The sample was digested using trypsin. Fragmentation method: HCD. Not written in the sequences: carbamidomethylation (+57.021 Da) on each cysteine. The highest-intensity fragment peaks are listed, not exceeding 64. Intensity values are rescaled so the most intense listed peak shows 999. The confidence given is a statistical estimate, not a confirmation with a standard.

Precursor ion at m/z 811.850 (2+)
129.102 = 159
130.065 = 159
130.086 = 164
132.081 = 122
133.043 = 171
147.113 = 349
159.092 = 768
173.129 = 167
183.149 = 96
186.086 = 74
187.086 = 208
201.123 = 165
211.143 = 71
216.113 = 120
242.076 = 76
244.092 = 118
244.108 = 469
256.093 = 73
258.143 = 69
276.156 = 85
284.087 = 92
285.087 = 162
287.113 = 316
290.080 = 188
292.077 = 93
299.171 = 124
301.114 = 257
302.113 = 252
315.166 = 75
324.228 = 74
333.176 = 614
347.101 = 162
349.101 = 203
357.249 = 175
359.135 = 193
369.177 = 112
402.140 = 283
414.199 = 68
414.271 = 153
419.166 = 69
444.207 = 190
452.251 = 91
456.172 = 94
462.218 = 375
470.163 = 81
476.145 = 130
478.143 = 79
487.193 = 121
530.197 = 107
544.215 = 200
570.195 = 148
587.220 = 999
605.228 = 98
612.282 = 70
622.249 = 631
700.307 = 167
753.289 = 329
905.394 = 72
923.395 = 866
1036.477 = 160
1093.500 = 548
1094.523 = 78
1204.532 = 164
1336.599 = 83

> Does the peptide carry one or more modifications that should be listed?
Affirmative: carbamylation on the N-terminus.

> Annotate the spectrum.
147.113 [y1] | 276.156 [y2] | 333.176 [y3] | 462.218 [y4] | 622.249 [y5] | 753.289 [y6] | 923.395 [y8] | 1036.477 [y9] | 1093.500 [y10] | 287.113 [b2] | 402.140 [b3] | 530.197 [b4] | 587.220 [b5] | 700.307 [b6] | 129.102 [y1-H2O] | 130.086 [y1-NH3] | 258.143 [y2-H2O] | 315.166 [y3-H2O] | 444.207 [y4-H2O] | 605.228 [y5-NH3] | 1204.532 [y11-NH3] | 570.195 [b5-NH3] | 186.086 [internal-QG] | 244.092 [internal-DQ] | 290.080 [internal-CE] | 292.077 [internal-MC] | 299.171 [internal-QGL] | 301.114 [internal-DQG] | 302.113 [internal-WD] | 347.101 [internal-CEG] | 349.101 [internal-GMC] | 414.199 [internal-DQGL] | 476.145 [internal-CEGE] | 478.143 [internal-GMCE] | 487.193 [internal-WDQG] | 133.043 [immonium C(cam)] | 159.092 [immonium W]

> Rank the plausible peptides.
[Carbamyl]-GWDQGLLGMCEGEK
Confidence: firm
Could also be: none close

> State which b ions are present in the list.
b2, b3, b4, b5 and b6.

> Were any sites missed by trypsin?
No.

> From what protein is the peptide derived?
Peptidyl-prolyl cis-trans isomerase FKBP2 (FKBP2, P26885), residues 88 to 101.

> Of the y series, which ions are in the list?
y1, y2, y3, y4, y5, y6, y8, y9 and y10.